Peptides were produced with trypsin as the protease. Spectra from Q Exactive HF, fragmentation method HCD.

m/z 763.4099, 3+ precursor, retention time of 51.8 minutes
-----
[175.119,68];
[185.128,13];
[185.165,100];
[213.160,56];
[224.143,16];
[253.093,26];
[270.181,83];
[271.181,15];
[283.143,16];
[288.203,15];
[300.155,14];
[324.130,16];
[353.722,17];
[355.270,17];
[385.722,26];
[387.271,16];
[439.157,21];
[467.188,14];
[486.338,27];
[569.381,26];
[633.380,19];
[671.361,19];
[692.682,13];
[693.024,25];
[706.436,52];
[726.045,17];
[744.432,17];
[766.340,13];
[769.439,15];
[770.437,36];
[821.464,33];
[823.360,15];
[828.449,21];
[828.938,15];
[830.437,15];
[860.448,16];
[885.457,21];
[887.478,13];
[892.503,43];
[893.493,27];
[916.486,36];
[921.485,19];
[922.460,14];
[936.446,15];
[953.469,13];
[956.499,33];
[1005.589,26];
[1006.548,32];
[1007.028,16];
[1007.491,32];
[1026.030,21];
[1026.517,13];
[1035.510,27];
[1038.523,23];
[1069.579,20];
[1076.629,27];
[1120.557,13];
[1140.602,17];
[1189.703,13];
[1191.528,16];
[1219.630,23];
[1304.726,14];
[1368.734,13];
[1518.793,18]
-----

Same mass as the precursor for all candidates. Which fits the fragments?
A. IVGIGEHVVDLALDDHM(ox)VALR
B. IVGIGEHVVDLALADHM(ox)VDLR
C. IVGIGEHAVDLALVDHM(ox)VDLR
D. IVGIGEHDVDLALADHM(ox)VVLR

IVGIGEHDVDLALADHM(ox)VVLR, labeled D. Matching b and y ions: 7 for A, 7 for B, 7 for C and 20 for D.

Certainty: 99%
Peak labels: 175.12 is y1 | 288.20 is y2 | 387.27 is y3 | 486.34 is y4 | 633.38 is y5 | 770.44 is y6 | 385.72 is y6 2+ | 885.46 is y7 | 956.50 is y8 | 1069.58 is y9 | 1140.60 is y10 | 1368.73 is y12 | 860.45 is y15 2+ | 953.47 is y17 2+ | 1038.52 is y19 2+ | 213.16 is b2 | 270.18 is b3 | 1035.51 is b10 | 1219.63 is b12 | 1518.79 is b15 | 271.18 is y2-NH3 | 569.38 is y5-CH4SO | 706.44 is y6-CH4SO | 353.72 is y6-CH4SO 2+ | 821.46 is y7-CH4SO | 892.50 is y8-CH4SO | 1005.59 is y9-CH4SO | 1189.70 is y11-CH4SO | 1304.73 is y12-CH4SO | 828.45 is y15-CH4SO 2+ | 921.49 is y17-CH4SO 2+ | 185.17 is a2 | 185.13 is internal LA | 253.09 is internal HD | 300.16 is internal IGE | 324.13 is internal GEH | 439.16 is internal GEHD | 467.19 is internal HDVD